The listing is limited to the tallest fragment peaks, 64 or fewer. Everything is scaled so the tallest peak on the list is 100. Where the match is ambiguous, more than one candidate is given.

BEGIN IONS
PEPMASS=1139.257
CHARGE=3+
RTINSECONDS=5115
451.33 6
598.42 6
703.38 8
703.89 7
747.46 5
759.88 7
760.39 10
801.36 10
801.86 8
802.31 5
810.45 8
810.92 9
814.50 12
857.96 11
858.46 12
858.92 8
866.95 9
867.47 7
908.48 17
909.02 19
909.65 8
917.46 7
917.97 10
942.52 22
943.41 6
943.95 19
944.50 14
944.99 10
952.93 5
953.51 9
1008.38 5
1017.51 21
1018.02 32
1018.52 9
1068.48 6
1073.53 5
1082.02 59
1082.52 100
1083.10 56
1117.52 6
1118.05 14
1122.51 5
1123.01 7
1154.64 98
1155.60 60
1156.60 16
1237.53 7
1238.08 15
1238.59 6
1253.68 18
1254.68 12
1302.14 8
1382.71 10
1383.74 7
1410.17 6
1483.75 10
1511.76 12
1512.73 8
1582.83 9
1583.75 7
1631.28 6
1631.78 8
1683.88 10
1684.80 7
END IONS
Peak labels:
y1 +K[+304.2071]	451.33
y2 +F	598.42
y4 +SE	814.50
y6 +GA	942.52
y8 +PD	1154.64
y9 +V	1253.68
y10 +E	1382.71
y11 +E	1511.76
y12 +A	1582.83
y13 +T	1683.88
b4	747.46
b9^2+	703.38
b10^2+ +L	760.39
b11^2+ +T	810.92
b12^2+ +L	866.95
b13^2+ +T	917.97
b14^2+ +A	953.51
b15^2+ +E	1018.02
b16^2+ +E	1082.52
b19^2+ +VPD	1238.08
b21^2+ +GA	1302.14
b23^2+ +SE	1410.17
b12-H2O^2+	857.96
b13-H2O^2+	908.48
b14-H2O^2+	943.95
y6 iso1	943.41
y8 iso1	1155.60
y9 iso1	1254.68
y10 iso1	1383.74
y11 iso1	1512.73
y12 iso1	1583.75
y13 iso1	1684.80
Possible identities:
1. [+304.2071]-LTVETC[+57.0215]PHYLTLTAEEVPDGASEFK[+304.2071] - 0.99
Chemical formula: C140[13C]14H241N31[15N]4O49S | Explained intensity: 60% | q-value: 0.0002 | Source protein: allantoinase (KY5_6613, A0A291QIU8) | Taxon: Streptomyces formicae

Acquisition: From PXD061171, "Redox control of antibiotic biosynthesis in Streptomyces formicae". Source species: Streptomyces formicae. Recorded for this sample: material: whole-cell biomass; medium: SFM agar; time: 5 days growth. Digestion was done with trypsin. Spectra were recorded on Orbitrap Eclipse using CID fragmentation. MS2 resolution: low (0.5 m/z tolerance).